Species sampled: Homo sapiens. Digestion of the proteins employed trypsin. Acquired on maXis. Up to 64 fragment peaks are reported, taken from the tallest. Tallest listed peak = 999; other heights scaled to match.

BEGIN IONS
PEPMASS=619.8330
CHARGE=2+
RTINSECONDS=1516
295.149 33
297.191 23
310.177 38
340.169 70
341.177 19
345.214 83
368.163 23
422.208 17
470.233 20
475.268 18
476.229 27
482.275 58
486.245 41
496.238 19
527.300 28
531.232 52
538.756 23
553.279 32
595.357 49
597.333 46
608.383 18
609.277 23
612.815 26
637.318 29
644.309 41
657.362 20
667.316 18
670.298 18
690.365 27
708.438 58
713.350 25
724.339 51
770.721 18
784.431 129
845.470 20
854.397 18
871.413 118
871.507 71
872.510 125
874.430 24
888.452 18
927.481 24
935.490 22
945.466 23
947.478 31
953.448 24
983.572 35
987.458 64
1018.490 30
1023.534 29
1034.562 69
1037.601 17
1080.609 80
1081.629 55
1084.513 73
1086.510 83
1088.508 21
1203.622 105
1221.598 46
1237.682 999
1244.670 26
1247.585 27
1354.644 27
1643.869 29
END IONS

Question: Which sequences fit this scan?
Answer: [Carbamidomethyl]-FYYLIHPTK
Confidence: 85%

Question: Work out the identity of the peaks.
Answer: 345.214: y3 | 871.507: y7 | 340.169: a2 | 1034.562: y8 | 482.275: y4 | 708.438: y6 | 531.232: b3 | 595.357: y5 | 644.309: b4 | 368.163: b2

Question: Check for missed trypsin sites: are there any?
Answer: The peptide contains none.